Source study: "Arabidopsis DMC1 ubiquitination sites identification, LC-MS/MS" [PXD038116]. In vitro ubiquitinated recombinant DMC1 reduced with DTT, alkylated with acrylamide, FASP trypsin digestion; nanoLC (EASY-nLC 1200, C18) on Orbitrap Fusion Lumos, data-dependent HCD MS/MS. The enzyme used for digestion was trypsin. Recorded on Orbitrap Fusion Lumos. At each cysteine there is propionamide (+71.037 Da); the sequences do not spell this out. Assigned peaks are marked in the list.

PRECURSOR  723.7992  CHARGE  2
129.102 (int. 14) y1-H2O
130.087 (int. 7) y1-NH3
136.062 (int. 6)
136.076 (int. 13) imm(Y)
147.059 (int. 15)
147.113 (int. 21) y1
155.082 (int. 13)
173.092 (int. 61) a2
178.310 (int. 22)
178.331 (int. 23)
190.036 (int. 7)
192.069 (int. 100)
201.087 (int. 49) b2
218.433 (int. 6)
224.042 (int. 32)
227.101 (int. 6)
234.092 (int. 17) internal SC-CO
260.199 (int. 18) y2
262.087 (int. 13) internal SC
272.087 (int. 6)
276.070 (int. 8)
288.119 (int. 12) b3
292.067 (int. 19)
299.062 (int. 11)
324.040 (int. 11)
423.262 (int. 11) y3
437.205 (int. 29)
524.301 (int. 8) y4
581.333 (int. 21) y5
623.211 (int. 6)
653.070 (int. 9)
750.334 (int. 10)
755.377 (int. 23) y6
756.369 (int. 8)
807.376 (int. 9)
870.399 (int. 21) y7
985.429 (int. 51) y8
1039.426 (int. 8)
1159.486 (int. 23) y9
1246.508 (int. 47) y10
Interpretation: AESCDDCGTYLK
Assignment confidence: 99%
Modified residues: only the fixed ones | Molecular formula: C58H91N15O24S2 | Theoretical neutral mass: 1445.5803 Da | Mass error: +2.5 ppm | Cleavages seen: 10 of 11 | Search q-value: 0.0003